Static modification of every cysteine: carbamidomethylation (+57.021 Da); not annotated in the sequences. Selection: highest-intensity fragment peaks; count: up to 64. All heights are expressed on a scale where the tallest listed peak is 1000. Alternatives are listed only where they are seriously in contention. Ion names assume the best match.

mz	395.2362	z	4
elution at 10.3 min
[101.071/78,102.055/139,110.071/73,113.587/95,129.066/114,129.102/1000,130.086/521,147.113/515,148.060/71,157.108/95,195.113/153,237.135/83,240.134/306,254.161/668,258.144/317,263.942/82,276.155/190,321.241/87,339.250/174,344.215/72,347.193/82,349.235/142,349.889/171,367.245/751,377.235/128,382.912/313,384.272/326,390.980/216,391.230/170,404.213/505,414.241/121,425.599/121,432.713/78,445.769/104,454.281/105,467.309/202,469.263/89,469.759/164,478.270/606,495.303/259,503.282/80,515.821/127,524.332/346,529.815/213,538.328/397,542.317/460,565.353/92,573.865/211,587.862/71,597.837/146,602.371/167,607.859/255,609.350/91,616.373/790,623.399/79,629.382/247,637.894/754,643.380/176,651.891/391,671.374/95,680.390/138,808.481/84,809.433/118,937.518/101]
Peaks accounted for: 147.113 is y1 +K; 276.155 is y2 +E; 347.193 is y3 +A; 404.213 is y4 +G; 503.282 is y5 +V; 671.374 is y7 +PA; 414.241 is y8++ +R; 478.270 is y9++ +Q; 542.317 is y10++ +K; 254.161 is b2 +RP; 367.245 is b3 +L; 495.303 is b4 +Q; 623.399 is b5 +K; 454.281 is b7++ +QR; 538.328 is b9++ +PA; 587.862 is b10++ +V; 616.373 is b11++ +G; 651.891 is b12++ +A; 129.102 is y1-H2O; 130.086 is y1-NH3; 258.144 is y2-H2O; 937.518 is y9-H2O; 469.263 is y9-H2O++; 469.759 is y9-NH3++; 597.837 is y11-NH3++; 237.135 is b2-NH3; 349.235 is b3-H2O; 445.769 is b7-NH3++; 529.815 is b9-NH3++; 607.859 is b11-NH3++; 643.380 is b12-NH3++; 339.250 is a3; 467.309 is a4; 390.980 is precursor-NH3++++; 129.066 is internal GA; 101.071 is imm Q; 102.055 is imm E; 391.230 is precursor-NH3++++ 13C
Possible identities:
#1 RPLQKQRPAVGAEK | secure, 99%
Mods: none | Monoisotopic mass: 1576.9162 Da | Precursor mass error: -0.3 ppm | Backbone bonds with an ion: 11 of 13

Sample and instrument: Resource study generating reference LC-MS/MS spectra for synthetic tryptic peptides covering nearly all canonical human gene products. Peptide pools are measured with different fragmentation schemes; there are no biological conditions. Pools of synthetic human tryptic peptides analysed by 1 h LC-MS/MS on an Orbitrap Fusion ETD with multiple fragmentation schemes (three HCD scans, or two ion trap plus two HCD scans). The sample: run type: standard. Fragmented using HCD. Material: synthetic peptides.